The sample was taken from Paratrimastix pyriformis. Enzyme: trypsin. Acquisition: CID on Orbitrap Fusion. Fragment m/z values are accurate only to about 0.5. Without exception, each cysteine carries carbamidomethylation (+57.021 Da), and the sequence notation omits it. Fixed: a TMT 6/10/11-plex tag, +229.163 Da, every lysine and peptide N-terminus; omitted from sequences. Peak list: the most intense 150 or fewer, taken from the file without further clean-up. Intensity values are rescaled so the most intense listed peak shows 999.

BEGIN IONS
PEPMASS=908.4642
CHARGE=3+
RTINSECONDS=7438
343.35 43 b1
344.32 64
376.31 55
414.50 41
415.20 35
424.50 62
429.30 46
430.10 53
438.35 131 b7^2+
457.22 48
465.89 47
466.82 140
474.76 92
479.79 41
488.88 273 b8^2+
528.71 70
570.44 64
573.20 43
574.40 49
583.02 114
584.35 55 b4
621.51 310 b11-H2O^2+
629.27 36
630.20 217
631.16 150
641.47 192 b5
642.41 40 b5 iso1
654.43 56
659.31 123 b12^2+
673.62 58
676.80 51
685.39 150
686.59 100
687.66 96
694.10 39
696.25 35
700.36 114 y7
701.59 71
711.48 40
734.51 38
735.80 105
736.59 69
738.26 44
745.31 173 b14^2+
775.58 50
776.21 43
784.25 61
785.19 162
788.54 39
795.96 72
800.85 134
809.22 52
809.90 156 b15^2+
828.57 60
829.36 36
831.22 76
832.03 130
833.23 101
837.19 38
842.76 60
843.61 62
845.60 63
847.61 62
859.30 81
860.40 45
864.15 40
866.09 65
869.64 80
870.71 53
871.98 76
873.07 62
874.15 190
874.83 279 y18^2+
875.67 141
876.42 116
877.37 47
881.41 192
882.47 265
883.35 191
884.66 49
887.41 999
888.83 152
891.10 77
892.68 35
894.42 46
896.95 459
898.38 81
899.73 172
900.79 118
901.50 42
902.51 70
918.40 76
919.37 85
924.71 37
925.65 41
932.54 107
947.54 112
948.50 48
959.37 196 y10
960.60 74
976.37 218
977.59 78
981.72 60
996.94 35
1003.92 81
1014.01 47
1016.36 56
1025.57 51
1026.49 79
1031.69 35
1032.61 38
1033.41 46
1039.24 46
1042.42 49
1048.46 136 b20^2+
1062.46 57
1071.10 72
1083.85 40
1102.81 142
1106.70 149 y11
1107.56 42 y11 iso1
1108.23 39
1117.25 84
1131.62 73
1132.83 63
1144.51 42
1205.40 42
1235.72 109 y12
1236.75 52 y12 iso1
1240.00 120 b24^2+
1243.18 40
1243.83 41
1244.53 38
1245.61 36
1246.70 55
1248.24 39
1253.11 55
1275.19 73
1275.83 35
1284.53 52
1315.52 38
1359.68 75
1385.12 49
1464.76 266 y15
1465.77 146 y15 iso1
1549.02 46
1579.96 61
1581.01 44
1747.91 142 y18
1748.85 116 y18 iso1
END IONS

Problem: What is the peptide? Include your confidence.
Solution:
1. IALGGPHTPADGGDEFGAMAAQLAAR (confident)

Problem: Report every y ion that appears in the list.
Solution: y7, y10, y11, y12, y15 and y18.

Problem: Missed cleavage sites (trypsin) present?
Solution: No.

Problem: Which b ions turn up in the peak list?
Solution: b1, b4, b5, b7, b8, b12, b14, b15, b20 and b24.